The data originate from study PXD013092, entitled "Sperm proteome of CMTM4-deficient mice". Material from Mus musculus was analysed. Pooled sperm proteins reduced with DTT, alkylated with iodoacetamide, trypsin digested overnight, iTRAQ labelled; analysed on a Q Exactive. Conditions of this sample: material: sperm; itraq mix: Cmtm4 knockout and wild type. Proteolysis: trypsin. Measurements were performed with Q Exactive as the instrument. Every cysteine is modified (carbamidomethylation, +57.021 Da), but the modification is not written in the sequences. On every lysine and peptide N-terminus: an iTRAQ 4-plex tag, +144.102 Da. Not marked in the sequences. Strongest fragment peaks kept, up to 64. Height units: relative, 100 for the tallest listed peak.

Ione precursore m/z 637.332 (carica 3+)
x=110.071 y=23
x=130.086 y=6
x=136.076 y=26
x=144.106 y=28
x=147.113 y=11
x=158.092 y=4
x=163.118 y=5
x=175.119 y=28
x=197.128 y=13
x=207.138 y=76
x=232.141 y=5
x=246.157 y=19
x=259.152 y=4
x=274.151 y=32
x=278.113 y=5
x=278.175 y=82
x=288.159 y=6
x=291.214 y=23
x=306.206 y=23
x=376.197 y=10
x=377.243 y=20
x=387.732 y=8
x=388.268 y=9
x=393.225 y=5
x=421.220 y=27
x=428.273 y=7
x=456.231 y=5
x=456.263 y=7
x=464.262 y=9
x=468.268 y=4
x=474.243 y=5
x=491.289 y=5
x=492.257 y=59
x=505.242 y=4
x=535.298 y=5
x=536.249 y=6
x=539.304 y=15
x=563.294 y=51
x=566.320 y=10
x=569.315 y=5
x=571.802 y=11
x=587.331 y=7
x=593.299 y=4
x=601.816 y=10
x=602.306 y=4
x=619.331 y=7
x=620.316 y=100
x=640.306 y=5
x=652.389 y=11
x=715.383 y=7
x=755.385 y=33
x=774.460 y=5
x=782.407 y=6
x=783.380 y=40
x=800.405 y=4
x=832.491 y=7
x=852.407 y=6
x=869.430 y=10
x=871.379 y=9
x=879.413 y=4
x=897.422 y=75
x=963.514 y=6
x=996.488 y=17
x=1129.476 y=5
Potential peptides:
#1 NQSIQTMSSHLAGVHR (confidence 90%)
Modified residues: only the fixed ones; Elemental formula: C76[13C]3H132N27[15N]O25S; Calculated monoisotopic mass: 1908.9710 Da; Intensity explained: 12%; Bond coverage: 9 of 15; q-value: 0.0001; Protein match: Isoform 7 of Septin-4 (Septin4, P28661-7); Position in protein: 131-146; Observed mass: 1908.974 Da; Stretches of unproven order: Q2-S3, T6-M7, S8-H10, G13-H15
Ion assignments: 110.071 [imm(H)], 158.092 [y(1)-NH3], 175.119 [y(1)], 259.152 [b(1)], 456.231 [b(3)-H2O], 468.268 [y(4)], 474.243 [b(3)], 539.304 [y(5)], 569.315 [b(4)-H2O], 587.331 [b(4)], 652.389 [y(6)], 715.383 [b(5)], 963.514 [y(9)]